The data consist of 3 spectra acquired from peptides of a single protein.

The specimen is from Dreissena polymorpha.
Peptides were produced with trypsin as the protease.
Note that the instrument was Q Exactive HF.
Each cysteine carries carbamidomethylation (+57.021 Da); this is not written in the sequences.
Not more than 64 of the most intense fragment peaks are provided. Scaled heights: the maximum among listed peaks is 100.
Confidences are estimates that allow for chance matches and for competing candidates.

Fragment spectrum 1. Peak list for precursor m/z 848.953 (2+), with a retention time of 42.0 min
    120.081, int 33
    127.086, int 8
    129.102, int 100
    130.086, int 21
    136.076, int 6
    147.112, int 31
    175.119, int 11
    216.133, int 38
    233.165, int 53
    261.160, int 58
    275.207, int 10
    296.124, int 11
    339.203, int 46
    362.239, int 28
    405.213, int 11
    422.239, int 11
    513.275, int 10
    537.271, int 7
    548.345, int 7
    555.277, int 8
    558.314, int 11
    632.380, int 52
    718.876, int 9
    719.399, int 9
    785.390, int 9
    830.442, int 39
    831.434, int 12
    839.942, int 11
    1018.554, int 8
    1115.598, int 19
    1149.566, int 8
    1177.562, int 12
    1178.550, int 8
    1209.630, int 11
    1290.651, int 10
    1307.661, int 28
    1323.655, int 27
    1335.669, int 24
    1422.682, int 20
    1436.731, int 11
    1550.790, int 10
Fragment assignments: 147.112 [y1] | 275.207 [y2] | 362.239 [y3] | 548.345 [y5] | 1209.630 [y10] | 1323.655 [y11] | 1436.731 [y12] | 718.876 [y12^2] | 261.160 [b2] | 1149.566 [b9] | 1335.669 [b11] | 1422.682 [b12] | 1550.790 [b13] | 129.102 [y1-H2O] | 130.086 [y1-NH3] | 233.165 [a2] | 839.942 [precursor-H2O^2] | 216.133 [int. SK] | 120.081 [F immonium]
Sequence: LFINNEFRDSVSKK
Certainty: firm

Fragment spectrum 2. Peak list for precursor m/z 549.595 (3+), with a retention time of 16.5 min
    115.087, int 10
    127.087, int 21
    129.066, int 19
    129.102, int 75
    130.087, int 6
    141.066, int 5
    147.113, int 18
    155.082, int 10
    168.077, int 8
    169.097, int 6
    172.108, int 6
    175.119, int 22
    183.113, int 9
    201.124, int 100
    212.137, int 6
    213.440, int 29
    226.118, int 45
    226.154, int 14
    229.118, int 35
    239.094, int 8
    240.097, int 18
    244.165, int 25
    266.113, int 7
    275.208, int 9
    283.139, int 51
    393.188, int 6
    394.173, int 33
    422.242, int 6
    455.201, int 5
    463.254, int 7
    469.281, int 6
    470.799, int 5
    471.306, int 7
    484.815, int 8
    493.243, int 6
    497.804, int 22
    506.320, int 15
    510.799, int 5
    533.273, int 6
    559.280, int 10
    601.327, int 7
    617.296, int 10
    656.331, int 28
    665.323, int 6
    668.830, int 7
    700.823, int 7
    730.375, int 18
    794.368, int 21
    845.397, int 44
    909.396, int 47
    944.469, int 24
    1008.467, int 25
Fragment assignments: 147.113 [y1] | 275.208 [y2] | 422.242 [y3] | 665.323 [y5] | 794.368 [y6] | 909.396 [y7] | 455.201 [y7^2] | 1008.467 [y8] | 617.296 [y10^2] | 229.118 [b2] | 129.102 [y1-H2O] | 130.087 [y1-NH3] | 533.273 [y4-NH3] | 601.327 [y5-CH4SO] | 730.375 [y6-CH4SO] | 845.397 [y7-CH4SO] | 944.469 [y8-CH4SO] | 700.823 [y12-H2O^2] | 493.243 [b5-H2O] | 201.124 [a2] | 283.139 [int. QGP]
Sequence: VEQGPQVDEDQM[Oxidation]KK
Certainty: firm

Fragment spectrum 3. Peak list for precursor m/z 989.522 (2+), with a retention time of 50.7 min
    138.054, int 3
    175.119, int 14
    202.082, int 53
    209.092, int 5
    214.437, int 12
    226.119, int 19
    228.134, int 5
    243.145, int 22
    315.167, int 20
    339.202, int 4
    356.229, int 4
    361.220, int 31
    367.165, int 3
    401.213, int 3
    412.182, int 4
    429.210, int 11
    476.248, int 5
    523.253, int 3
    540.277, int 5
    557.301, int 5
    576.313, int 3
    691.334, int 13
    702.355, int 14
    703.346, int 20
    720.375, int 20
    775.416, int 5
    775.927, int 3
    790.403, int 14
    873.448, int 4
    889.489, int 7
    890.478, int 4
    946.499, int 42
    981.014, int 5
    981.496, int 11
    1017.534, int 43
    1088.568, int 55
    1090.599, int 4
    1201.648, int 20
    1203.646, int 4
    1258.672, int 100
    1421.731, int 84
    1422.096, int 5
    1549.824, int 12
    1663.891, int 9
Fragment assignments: 175.119 [y1] | 361.220 [y3] | 476.248 [y4] | 691.334 [y6] | 790.403 [y7] | 889.489 [y8] | 946.499 [y9] | 1017.534 [y10] | 1088.568 [y11] | 1201.648 [y12] | 1258.672 [y13] | 1421.731 [y14] | 1549.824 [y15] | 775.416 [y15^2] | 1663.891 [y16] | 202.082 [b2] | 315.167 [b3] | 429.210 [b4] | 557.301 [b5] | 720.375 [b6] | 890.478 [b8] | 412.182 [b4-NH3] | 540.277 [b5-NH3] | 702.355 [b6-H2O] | 703.346 [b6-NH3] | 873.448 [b8-NH3] | 401.213 [a4] | 981.014 [precursor-NH3^2] | 228.134 [int. NL] | 243.145 [int. NK] | 356.229 [int. LNK]
Sequence: SNLNKYGLAAGVVTNDVSR
Certainty: firm

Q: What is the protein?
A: aldehyde dehydrogenase (NAD(+)) (DPMN_103504, A0A9D4HA63).

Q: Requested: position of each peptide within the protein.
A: LFINNEFRDSVSKK (42-55), VEQGPQVDEDQMKK (359-372), SNLNKYGLAAGVVTNDVSR (440-458).

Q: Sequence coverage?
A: The protein has 520 residues and they cover 47 of them (9%).